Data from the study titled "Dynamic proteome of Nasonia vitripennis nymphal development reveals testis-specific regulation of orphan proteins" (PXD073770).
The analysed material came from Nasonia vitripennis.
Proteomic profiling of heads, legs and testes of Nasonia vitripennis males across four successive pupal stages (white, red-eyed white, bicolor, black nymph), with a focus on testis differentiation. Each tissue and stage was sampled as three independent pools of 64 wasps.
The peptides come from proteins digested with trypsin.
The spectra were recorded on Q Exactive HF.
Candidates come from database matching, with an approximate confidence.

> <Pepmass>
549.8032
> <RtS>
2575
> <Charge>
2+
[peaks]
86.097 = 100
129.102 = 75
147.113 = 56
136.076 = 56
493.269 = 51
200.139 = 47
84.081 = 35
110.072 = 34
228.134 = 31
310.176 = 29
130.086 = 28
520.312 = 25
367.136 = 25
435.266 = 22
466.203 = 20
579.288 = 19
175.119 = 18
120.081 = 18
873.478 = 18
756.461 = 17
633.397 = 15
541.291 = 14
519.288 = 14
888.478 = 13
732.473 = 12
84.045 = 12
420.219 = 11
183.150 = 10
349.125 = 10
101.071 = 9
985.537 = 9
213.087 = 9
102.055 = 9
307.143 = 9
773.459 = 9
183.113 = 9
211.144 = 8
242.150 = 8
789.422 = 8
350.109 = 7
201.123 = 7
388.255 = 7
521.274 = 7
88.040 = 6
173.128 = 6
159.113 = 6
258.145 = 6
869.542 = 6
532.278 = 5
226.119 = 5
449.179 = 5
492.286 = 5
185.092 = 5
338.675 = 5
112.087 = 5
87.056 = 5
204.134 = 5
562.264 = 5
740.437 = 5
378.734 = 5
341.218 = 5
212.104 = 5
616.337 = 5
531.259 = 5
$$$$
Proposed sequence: DNHVLPLYK, 99%
Mods: none | Formula: C51H79N13O14 | Calculated mass: 1097.5869 Da | Intensity explained: 59% | Bond coverage: 8 of 8 | Protein match: Flavin-containing monooxygenase (A0A7M7ITC8) | Organism: Nasonia vitripennis | Precursor neutral mass: 1097.592 Da
Assignments:
m/z 84.081: imm(K-NH3)
m/z 86.097: imm(L/I)
m/z 87.056: imm(N)
m/z 88.040: a1
m/z 110.072: imm(H)
m/z 129.102: y1-H2O
m/z 130.086: y1-NH3
m/z 136.076: imm(Y)
m/z 147.113: y1
m/z 183.150: internal LP-CO
m/z 211.144: internal LP
m/z 310.176: y2
m/z 338.675: b6^2
m/z 349.125: b3-H2O
m/z 350.109: b3-NH3
m/z 367.136: b3
m/z 435.266: y7^2
m/z 449.179: b4-NH3
m/z 466.203: b4
m/z 492.286: y8^2
m/z 520.312: y4
m/z 541.291: prec-NH3^2
m/z 562.264: b5-NH3
m/z 579.288: b5
m/z 633.397: y5
m/z 789.422: b7